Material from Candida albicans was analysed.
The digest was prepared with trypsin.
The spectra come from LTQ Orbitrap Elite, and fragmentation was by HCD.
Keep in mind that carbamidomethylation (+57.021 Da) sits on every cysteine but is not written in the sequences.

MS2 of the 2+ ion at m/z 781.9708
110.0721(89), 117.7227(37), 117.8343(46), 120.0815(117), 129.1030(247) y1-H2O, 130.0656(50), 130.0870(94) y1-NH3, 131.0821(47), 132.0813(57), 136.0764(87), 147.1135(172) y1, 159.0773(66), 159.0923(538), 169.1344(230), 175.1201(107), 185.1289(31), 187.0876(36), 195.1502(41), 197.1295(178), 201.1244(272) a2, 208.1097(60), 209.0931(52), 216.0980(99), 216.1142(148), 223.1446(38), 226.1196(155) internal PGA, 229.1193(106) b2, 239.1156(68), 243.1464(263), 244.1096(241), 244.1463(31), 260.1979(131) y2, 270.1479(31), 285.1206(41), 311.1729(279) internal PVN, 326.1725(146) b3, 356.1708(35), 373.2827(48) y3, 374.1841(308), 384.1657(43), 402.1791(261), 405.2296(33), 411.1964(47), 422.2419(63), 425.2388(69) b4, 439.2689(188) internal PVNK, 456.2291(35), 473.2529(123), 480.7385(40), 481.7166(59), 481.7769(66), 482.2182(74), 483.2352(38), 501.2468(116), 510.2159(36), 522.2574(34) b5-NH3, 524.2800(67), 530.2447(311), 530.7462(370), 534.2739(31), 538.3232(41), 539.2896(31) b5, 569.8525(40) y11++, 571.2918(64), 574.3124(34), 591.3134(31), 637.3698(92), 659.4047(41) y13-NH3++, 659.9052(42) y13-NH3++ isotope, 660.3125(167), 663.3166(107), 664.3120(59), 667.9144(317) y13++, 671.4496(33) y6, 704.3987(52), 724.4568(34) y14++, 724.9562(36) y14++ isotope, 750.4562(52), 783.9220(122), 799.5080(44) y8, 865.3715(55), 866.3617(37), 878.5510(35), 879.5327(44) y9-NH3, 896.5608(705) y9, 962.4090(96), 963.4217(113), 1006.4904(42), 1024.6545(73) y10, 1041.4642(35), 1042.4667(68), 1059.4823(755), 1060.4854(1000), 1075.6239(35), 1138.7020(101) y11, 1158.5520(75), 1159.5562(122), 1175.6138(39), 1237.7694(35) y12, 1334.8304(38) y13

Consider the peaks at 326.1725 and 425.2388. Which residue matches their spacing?
Measured gap 99.0663 versus residue mass 99.0684: a match to valine (V).

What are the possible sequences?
{"DLPVNKPGAGQLLLK": 0.99}

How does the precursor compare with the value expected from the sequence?
By calculation the m/z is 781.9669, which means an error of +5.0 ppm.

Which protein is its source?
Adh5p (ADH5, A0A1D8PS45), residues 23 to 37.

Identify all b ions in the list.
b2, b3, b4 and b5.